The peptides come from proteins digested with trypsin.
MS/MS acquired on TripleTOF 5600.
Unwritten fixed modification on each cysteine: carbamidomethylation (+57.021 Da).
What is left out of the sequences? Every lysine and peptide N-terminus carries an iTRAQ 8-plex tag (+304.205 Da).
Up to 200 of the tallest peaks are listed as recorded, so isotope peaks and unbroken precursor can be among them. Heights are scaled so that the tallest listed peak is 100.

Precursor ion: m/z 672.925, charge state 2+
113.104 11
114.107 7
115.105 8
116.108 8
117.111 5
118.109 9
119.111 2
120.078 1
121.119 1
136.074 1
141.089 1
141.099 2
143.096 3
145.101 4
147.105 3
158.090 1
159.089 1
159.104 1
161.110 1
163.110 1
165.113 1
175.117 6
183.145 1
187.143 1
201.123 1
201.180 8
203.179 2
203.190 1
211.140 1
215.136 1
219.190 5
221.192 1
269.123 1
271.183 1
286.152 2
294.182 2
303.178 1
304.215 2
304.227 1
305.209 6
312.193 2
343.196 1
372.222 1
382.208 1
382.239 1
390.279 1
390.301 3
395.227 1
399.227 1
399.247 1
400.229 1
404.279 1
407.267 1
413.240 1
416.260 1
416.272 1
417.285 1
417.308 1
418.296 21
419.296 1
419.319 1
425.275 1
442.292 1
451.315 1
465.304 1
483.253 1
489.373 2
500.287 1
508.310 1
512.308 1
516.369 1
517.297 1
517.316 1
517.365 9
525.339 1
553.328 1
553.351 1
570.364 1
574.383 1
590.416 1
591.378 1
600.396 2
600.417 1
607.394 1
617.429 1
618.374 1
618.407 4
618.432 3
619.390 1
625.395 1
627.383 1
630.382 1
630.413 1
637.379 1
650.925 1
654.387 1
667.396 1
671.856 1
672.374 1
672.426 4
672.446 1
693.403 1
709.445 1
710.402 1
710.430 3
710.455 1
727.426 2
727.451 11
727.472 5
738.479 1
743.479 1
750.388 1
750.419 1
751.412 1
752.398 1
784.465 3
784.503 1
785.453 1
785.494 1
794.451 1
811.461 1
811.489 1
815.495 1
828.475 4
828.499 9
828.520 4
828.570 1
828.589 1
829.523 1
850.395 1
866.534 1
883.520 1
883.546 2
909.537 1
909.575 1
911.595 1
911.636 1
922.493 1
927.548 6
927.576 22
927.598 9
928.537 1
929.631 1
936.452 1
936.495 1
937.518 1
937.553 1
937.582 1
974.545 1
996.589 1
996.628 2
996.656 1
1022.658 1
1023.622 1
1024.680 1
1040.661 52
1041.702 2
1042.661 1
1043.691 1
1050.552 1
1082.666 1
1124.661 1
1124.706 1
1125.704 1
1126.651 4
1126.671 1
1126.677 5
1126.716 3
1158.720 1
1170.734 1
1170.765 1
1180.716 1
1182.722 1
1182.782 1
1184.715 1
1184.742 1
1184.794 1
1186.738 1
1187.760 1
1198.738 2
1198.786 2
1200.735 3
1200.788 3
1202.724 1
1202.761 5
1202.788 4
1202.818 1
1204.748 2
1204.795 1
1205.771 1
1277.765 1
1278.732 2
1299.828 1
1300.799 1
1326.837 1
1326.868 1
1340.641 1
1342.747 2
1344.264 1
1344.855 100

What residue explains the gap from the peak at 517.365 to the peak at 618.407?
The two peaks differ by 101.042; this matches threonine (T), residue mass 101.048.

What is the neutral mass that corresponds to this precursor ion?
It comes to 1343.835 Da, via (m/z − 1.00728) × 2.

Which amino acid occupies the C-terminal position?
Arginine, written R.

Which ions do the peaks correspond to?
1344.855,parent+
927.576,y8+
418.296,b1+
113.104,reporter ion
727.451,y6+
517.365,b2+
828.499,y7+
118.109,reporter ion
116.108,reporter ion
115.105,reporter ion
114.107,reporter ion
175.117,y1+
117.111,reporter ion
618.407,b3+
390.301,a1+
710.430,y6-NH3+
294.182,internal-TPL-H2O
286.152,y2-NH3+
119.111,reporter ion
312.193,internal-TPL
600.396,b3-H2O+
489.373,a2+
303.178,y2+
121.119,reporter ion
911.595,b6-H2O+
517.316,y4+
419.296,b1+ M+1
500.287,y4-NH3+
425.275,internal-PLTL
416.260,y3+
158.090,y1-NH3+
909.537,y8-H2O+
413.240,internal-TPLT
343.196,internal-TLQ
1024.680,b7-H2O+
1170.734,b8+
590.416,a3+
811.461,y7-NH3+
709.445,y6-H2O+

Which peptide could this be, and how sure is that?
LVTPLTLQR (0.99)

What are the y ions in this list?
y1, y2, y3, y4, y6, y7 and y8.

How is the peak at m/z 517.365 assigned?
The annotation at m/z 517.365 is b2+, which stands for the first 2 residues (LV), charge 1+.

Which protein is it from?
40S ribosomal protein S6 (Ahy_A09g045942, A0A445BNH3), residues 206 to 214 (shared; other genes: 3).